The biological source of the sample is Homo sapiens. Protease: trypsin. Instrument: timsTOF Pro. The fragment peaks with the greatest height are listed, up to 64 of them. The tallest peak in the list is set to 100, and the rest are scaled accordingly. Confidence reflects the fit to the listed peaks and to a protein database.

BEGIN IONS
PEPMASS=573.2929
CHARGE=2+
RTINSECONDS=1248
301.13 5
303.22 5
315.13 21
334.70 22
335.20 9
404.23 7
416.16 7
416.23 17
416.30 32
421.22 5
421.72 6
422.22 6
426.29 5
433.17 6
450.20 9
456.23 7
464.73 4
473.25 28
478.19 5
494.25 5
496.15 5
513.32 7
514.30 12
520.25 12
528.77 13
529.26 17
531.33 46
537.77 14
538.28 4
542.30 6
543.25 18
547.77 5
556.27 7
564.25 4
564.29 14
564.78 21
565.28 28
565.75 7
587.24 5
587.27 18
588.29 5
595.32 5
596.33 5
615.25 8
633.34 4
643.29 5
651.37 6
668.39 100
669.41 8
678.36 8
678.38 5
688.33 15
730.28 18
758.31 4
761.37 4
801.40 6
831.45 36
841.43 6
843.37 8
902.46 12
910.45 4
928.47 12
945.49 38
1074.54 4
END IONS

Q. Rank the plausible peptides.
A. AENYHDIKR
Probability: 99%
Runners-up: nothing close

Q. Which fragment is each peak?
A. internal YH (301.13), y2 (303.22), b3 (315.13), y5^2 (334.70), internal YHD (416.16), y6^2 (416.23), y3 (416.30), a4 (450.20), y7-17^2 (464.73), y7^2 (473.25), b4 (478.19), y4-18 (513.32), y4-17 (514.30), y8-18^2 (528.77), y8-17^2 (529.26), y4 (531.33), y8^2 (537.77), parent-18^2 (564.29), parent-17^2 (564.78), parent-17^2 isotope (565.28), b5 (615.25), y5-17 (651.37), y5 (668.39), b6 (730.28), y6 (831.45), b7 (843.37), y7-17 (928.47), y7 (945.49), y8 (1074.54)

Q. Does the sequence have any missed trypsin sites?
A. It contains 1, located after K8.

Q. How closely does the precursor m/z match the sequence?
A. m/z (calc) = 573.2885; error = +7.6 ppm.

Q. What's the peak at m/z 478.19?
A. m/z 478.19, ion b4, the first 4 residues (AENY), charge 1+.